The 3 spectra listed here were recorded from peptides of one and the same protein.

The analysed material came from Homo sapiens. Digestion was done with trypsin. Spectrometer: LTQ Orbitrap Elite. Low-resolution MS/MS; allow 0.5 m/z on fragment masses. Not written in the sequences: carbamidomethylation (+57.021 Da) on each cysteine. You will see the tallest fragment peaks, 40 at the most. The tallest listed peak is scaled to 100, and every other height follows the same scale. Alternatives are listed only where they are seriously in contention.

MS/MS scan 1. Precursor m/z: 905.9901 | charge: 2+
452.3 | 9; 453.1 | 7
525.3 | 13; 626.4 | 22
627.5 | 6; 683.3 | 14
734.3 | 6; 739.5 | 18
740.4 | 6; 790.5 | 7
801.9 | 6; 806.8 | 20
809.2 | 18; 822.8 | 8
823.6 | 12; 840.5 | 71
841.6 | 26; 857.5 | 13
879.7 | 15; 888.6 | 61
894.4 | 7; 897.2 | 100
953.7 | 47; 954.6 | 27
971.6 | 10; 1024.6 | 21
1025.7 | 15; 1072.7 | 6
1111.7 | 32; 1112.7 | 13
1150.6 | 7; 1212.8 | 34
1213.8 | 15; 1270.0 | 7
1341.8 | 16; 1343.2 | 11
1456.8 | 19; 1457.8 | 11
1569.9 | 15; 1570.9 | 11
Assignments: {"b4-H2O+": 452.3, "y4+": 525.3, "y5+": 626.4, "y5+ M+1": 627.5, "b6-NH3+": 683.3, "y6+": 739.5, "y6+ M+1": 740.4, "y7-NH3+": 823.6, "y7+": 840.5, "y7+ M+1": 841.6, "precursor-H2O++": 897.2, "y8+": 953.7, "y8+ M+1": 954.6, "b9+": 971.6, "y9+": 1024.6, "y9+ M+1": 1025.7, "b10+": 1072.7, "y10+": 1111.7, "y10+ M+1": 1112.7, "y11+": 1212.8, "y11+ M+1": 1213.8, "y12+": 1341.8, "y13+": 1456.8, "y14+": 1569.9, "y14+ M+1": 1570.9}
Possible identities:
1. QLLDETSAITLTSTWK[Label:2H(4)] | 0.99

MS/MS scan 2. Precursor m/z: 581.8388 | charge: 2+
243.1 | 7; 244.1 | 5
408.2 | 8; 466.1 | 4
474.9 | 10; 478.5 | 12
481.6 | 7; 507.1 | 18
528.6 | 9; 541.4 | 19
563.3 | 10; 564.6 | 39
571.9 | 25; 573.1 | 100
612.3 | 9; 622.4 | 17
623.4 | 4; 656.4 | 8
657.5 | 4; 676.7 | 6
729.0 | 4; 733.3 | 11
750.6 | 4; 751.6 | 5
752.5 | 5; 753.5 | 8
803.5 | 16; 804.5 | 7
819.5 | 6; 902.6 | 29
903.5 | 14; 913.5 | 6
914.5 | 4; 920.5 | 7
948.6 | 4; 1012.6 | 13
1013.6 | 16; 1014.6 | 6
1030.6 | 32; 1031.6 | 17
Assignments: {"b2-H2O+": 243.1, "b8++ or y8-H2O++": 507.1, "y4+": 541.4, "precursor-H2O++": 573.1, "b5+": 622.4, "b5+ M+1": 623.4, "y5+": 656.4, "y5+ M+1": 657.5, "b6-NH3+": 733.3, "b6+": 750.6, "y6+": 803.5, "y6+ M+1": 804.5, "y7+": 902.6, "y7+ M+1": 903.5, "b7+": 913.5, "b7+ M+1": 914.5, "b8+": 1012.6, "y8-NH3+": 1013.6, "y8-NH3+ M+1": 1014.6, "y8+": 1030.6, "y8+ M+1": 1031.6}
Possible identities:
1. K[Label:2H(4)]QVFDQYVK[Label:2H(4)] | 0.99

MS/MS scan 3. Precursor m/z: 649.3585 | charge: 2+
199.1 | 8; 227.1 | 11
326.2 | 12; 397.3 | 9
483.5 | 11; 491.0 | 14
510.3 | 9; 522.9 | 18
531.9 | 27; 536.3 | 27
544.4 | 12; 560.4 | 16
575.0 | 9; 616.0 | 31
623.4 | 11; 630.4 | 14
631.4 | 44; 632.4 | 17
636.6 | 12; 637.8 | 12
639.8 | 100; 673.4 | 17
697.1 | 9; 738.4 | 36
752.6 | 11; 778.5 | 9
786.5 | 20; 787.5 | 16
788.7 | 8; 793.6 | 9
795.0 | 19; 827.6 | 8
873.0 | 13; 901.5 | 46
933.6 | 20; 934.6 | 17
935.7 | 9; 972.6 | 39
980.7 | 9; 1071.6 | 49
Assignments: {"a2+": 199.1, "b2+": 227.1, "b3+": 326.2, "b4+": 397.3, "y9++": 536.3, "b5+": 560.4, "y6+": 738.4, "y7+": 901.5, "y8+": 972.6, "y9+": 1071.6}
Possible identities:
1. LIVAYVDDLDR[Label:13C(6)] | 0.99

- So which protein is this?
  Transcription elongation regulator 1 (TCERG1, O14776).

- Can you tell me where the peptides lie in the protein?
  KQVFDQYVK (703-711), QLLDETSAITLTSTWK (963-978), LIVAYVDDLDR (1070-1080).

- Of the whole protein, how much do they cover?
  36 of 1098 amino acid residues (3%).